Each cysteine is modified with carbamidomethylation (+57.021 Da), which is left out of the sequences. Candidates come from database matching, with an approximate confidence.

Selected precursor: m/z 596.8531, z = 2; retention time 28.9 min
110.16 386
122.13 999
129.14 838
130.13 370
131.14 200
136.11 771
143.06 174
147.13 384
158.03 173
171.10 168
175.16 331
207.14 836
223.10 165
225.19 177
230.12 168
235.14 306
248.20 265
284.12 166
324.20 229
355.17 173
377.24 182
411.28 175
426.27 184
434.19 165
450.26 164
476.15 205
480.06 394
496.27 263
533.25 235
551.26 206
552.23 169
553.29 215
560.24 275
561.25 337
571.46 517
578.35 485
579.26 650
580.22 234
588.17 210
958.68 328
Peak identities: 147.13 -> y1; 248.20 -> y2; 571.46 -> y5; 958.68 -> y9; 480.06 -> y9 2+; 561.25 -> y10 2+; 235.14 -> b2; 129.14 -> y1-H2O; 230.12 -> y2-H2O; 476.15 -> b5-H2O; 207.14 -> a2; 588.17 -> p-H2O 2+; 136.11 -> immonium Y
Best hit: AYSTAKPLLTK
Probability: 0.99
Monoisotopic mass: 1191.6863 Da
Intensity explained: 43%
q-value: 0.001
From protein: Dynein heavy chain, putative (Tb04.5E12.710, Q580B5)
Residues: 741-751
Organism: Trypanosoma brucei
Precursor neutral mass: 1191.692 Da
Residues the ladder does not order: S3-K6, P7-L9

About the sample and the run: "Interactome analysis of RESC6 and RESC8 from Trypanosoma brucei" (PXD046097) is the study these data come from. Organism: Trypanosoma brucei. Sample details: strain: procyclic form 29-13; material: mitochondrial extract; extract: streptavidin pulldown of biotinylated proteins; genotype: RESC8-TurboID, RESC14 RNAi. Enzymatic digestion was performed using trypsin. Spectra from Orbitrap Fusion Lumos, fragmentation method HCD. Fragment masses are of low resolution, good to about 0.5 m/z.